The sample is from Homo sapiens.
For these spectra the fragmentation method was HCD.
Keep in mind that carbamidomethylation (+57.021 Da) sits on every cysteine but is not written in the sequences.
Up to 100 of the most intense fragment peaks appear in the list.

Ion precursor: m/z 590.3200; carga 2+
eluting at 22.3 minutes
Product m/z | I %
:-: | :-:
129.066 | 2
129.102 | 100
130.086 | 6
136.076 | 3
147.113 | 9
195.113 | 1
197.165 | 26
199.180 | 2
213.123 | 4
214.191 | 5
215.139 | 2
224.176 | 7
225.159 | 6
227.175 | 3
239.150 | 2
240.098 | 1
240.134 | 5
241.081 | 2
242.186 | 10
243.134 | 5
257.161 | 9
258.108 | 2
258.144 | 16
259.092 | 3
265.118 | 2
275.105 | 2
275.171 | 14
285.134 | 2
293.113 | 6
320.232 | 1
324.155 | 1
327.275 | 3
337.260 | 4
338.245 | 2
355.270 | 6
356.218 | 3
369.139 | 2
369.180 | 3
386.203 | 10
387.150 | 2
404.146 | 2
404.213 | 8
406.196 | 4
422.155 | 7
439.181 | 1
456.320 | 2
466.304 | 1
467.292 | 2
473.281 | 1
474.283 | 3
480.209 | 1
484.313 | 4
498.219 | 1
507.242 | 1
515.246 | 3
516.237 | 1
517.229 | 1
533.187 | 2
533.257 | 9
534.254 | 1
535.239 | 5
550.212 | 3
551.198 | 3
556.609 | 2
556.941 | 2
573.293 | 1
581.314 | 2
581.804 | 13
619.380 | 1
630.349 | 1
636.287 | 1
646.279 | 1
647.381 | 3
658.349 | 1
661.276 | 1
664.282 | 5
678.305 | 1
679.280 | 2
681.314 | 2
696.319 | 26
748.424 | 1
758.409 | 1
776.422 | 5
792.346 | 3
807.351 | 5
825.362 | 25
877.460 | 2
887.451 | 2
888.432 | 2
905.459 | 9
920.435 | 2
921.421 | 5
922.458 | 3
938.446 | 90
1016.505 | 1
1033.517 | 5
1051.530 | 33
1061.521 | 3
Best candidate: KILEYEEQK
Confidence: 99%
Other contenders: n/a
Modified residues: none; Chemical formula: C53H86N12O18; Theoretical neutral mass: 1178.6183 Da; Precursor error: +6.1 ppm; Share of listed intensity explained: 85%; From protein: DENN domain-containing protein 2D (DENND2D, Q9H6A0); Location: 452-460; Neutral mass: 1178.625 Da
What each peak is: 147.113 is y1, 275.171 is y2, 404.213 is y3, 533.257 is y4, 696.319 is y5, 825.362 is y6, 938.446 is y7, 1051.530 is y8, 242.186 is b2, 355.270 is b3, 484.313 is b4, 647.381 is b5, 776.422 is b6, 905.459 is b7, 1033.517 is b8, 129.102 is y1-H2O, 130.086 is y1-NH3, 257.161 is y2-H2O, 258.144 is y2-NH3, 386.203 is y3-H2O, 515.246 is y4-H2O, 678.305 is y5-H2O, 807.351 is y6-H2O, 920.435 is y7-H2O, 921.421 is y7-NH3, 224.176 is b2-H2O, 225.159 is b2-NH3, 337.260 is b3-H2O, 338.245 is b3-NH3, 466.304 is b4-H2O, 630.349 is b5-NH3, 758.409 is b6-H2O, 887.451 is b7-H2O, 888.432 is b7-NH3, 214.191 is a2, 327.275 is a3, 456.320 is a4, 619.380 is a5, 748.424 is a6, 877.460 is a7, 581.314 is p-H2O 2+, 581.804 is p-NH3 2+, 199.180 is internal-IL-CO, 215.139 is internal-LE-CO, 227.175 is internal-IL, 240.098 is internal-EQ-H2O, 241.081 is internal-EE-H2O, 243.134 is internal-LE, 258.108 is internal-EQ, 259.092 is internal-EE, 265.118 is internal-EY-CO, 293.113 is internal-EY, 356.218 is internal-ILE, 369.139 is internal-EEQ-H2O, 387.150 is internal-EEQ, 404.146 is internal-EYE-H2O, 406.196 is internal-LEY, 422.155 is internal-EYE, 535.239 is internal-LEYE, 550.212 is internal-YEEQ, 551.198 is internal-EYEE, 136.076 is immonium Y